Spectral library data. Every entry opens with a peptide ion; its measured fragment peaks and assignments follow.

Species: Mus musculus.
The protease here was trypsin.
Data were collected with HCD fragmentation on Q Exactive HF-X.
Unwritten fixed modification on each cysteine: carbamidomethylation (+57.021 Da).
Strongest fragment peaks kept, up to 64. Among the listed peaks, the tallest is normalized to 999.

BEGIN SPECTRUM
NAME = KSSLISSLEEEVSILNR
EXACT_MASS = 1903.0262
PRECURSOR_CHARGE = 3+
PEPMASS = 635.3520
101.072 | 103
102.056 | 360 = imm E
110.072 | 206
120.081 | 341
128.094 | 133
129.103 | 362
130.086 | 104
136.063 | 72
136.076 | 207
143.118 | 359
147.113 | 195
156.089 | 88
157.133 | 77
159.091 | 94
169.134 | 178
171.113 | 178
173.129 | 411
175.119 | 175 = y1
185.165 | 319
197.128 | 150
199.181 | 150
200.138 | 79
201.123 | 167
213.160 | 104
215.139 | 78
228.135 | 92
241.082 | 134
259.092 | 173
283.144 | 72
284.197 | 171
289.162 | 141 = y2
303.903 | 101
303.946 | 253
402.247 | 407 = y3
452.252 | 106
515.331 | 236 = y4
518.287 | 73
529.339 | 86 = b5
557.363 | 93
602.365 | 999 = y5
676.273 | 88
685.388 | 79 = b7-18
701.432 | 394 = y6
703.396 | 110 = b7
704.395 | 127
753.906 | 263
773.398 | 72
782.436 | 78
789.356 | 101
810.451 | 210
816.476 | 180 = b8
830.472 | 160 = y7
839.493 | 68
846.420 | 119
846.928 | 145
866.991 | 233
903.478 | 208
945.523 | 188 = b9
946.512 | 83
959.519 | 206 = y8
960.499 | 107
1074.570 | 155 = b10
1203.599 | 186 = b11
1204.587 | 72
END SPECTRUM
Confidence: 99%

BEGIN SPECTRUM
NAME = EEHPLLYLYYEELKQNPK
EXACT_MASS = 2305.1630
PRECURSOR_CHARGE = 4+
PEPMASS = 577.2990
102.055 | 49 = a1
110.072 | 89 = imm H
120.081 | 236
129.102 | 133 = y1-18
130.065 | 44
136.076 | 999 = imm Y
147.113 | 52 = y1
159.092 | 85
175.119 | 50
183.150 | 37
187.107 | 38
199.181 | 237 = int. LL-28
215.103 | 43
215.823 | 94
217.136 | 37
227.177 | 71 = int. LL
237.123 | 46
244.165 | 98 = y2
249.160 | 158 = int. LY-28
265.118 | 39 = int. YE-28
277.155 | 84 = int. LY
280.645 | 91
293.113 | 49 = int. YE
299.139 | 114 = int. YY-28
303.928 | 73
327.133 | 44 = int. YY
333.193 | 46
376.163 | 34
378.142 | 68 = b3-18
396.152 | 89 = b3
484.266 | 33 = y8-18^2+
486.269 | 54 = y4
493.273 | 52 = y8^2+
532.329 | 75
560.277 | 33
574.802 | 254 = y9^2+
588.271 | 118 = b5-18
589.286 | 46
606.289 | 108 = b5
607.312 | 60
614.366 | 54 = y5
648.357 | 66
656.333 | 462 = y10^2+
666.430 | 47
683.347 | 48
701.363 | 133 = b6-18
712.875 | 186 = y11^2+
719.371 | 185 = b6
720.921 | 36
727.454 | 51 = y6
744.382 | 62
752.431 | 111
761.443 | 43
794.407 | 63 = y12^2+
824.381 | 36
856.488 | 80 = y7
860.508 | 37
864.430 | 66 = b7-18
882.435 | 115 = b7
939.386 | 73
959.469 | 35
973.603 | 61
985.533 | 91 = y8
1148.590 | 57 = y9
END SPECTRUM
Confidence: 99%

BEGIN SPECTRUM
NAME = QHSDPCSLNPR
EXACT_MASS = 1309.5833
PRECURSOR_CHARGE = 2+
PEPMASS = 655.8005
110.071 | 305 = imm H
112.050 | 159
112.108 | 191
127.556 | 143
129.102 | 429
136.062 | 906
136.074 | 177
152.056 | 329
175.119 | 189 = y1
205.932 | 161
216.699 | 824
216.725 | 315
248.114 | 259 = b2-18
249.098 | 493 = b2-17
255.144 | 387 = y2-17
272.170 | 280 = y2
272.694 | 150
286.997 | 152
288.037 | 174
303.931 | 742
306.047 | 169
330.056 | 272
386.014 | 172
450.169 | 223 = b4-18
451.153 | 359 = b4-17
560.220 | 165 = b10-17^2+
638.281 | 327
638.769 | 206
646.284 | 258
646.796 | 824 = precursor-18^2+
647.289 | 967 = precursor-17^2+
843.417 | 999 = y7
920.410 | 144
951.393 | 235
958.447 | 210 = y8
1038.391 | 226
1045.469 | 384 = y9
1066.410 | 191
END SPECTRUM
Confidence: 99%

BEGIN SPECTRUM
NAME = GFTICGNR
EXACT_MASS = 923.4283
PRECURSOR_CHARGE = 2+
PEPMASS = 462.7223
102.056 | 101
104.053 | 73
110.072 | 182
120.081 | 999 = imm F
129.103 | 546
130.050 | 54
130.087 | 112
136.076 | 489
141.103 | 63
147.077 | 87
147.113 | 231
155.082 | 59
169.133 | 65
171.077 | 108
175.119 | 202 = y1
177.103 | 595 = a2
180.103 | 69
183.113 | 72
185.166 | 59
187.144 | 228
195.113 | 60
197.128 | 67
200.140 | 201
201.123 | 107
205.097 | 210 = b2
209.092 | 75
210.026 | 150
233.165 | 892
244.166 | 119
249.124 | 95
254.162 | 56
261.160 | 415
268.166 | 128
277.119 | 153
288.134 | 137 = b3-18
303.932 | 117
306.145 | 171 = b3
323.207 | 55
341.219 | 456
346.183 | 132 = y3
355.222 | 84
373.225 | 85
390.201 | 59
398.725 | 133
438.272 | 541
444.225 | 244
490.749 | 110
497.264 | 100
506.215 | 672 = y4
517.317 | 90
535.324 | 958
556.268 | 155
570.298 | 53
579.292 | 87
599.352 | 65
619.298 | 271 = y5
637.801 | 118
646.357 | 254
663.338 | 64
664.366 | 246
720.346 | 313 = y6
768.370 | 85
796.442 | 114
811.435 | 215
END SPECTRUM
Confidence: 99%